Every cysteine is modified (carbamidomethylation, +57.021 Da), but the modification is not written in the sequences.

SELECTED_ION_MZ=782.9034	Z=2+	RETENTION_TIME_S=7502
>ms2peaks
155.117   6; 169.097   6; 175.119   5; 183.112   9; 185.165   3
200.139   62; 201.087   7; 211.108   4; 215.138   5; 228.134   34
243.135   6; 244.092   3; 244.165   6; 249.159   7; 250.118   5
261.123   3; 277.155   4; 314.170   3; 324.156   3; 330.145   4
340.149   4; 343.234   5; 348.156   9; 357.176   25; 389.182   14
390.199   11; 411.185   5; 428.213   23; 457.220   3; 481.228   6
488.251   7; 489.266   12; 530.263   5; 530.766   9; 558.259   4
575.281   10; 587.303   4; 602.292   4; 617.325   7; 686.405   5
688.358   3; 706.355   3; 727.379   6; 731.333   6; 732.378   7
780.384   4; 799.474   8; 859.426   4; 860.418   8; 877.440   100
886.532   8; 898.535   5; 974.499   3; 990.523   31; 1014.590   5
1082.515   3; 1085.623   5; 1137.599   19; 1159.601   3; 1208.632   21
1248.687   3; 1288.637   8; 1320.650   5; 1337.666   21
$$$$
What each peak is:
m/z 390.199: y3
m/z 489.266: y4
m/z 617.325: y5
m/z 780.384: y6
m/z 877.440: y7
m/z 990.523: y8
m/z 1137.599: y9
m/z 1208.632: y10
m/z 1337.666: y11
m/z 228.134: b2
m/z 357.176: b3
m/z 428.213: b4
m/z 575.281: b5
m/z 688.358: b6
m/z 859.426: y7-H2O
m/z 860.418: y7-NH3
m/z 1320.650: y11-NH3
m/z 211.108: b2-NH3
m/z 340.149: b3-NH3
m/z 411.185: b4-NH3
m/z 558.259: b5-NH3
m/z 200.139: a2
m/z 201.087: int EA
m/z 215.138: int IE-CO
m/z 243.135: int IE
m/z 244.092: int NE
m/z 261.123: int PY
m/z 314.170: int IEA
m/z 330.145: int EAF-H2O
m/z 348.156: int EAF
m/z 389.182: int PYQ
m/z 488.251: int PYQV
m/z 602.292: int PYQVN
m/z 731.333: int PYQVNE
Match: NIEAFLPYQVNEK (very high)
Modified residues: none
Calculated monoisotopic mass: 1563.7933 Da
Precursor mass error: -0.7 ppm
Intensity explained: 76%
Protein match: Ornithine carbamoyltransferase (argF, O67607)
Order not fixed by the main ion series: N1-I2, N11-K13

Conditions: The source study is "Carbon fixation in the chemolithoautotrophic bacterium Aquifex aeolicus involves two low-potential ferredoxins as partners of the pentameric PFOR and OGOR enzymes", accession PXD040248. Species of origin: Aquifex aeolicus. Sample conditions: strain: VF5; material: cells; medium: SME mineral medium with thiosulfate under H2/CO2; time: late exponential phase; extract: total protein extract (5% SDS), S-Trap digestion. Peptides were produced with trypsin as the protease. MS2 spectra: HCD, acquired on Q Exactive.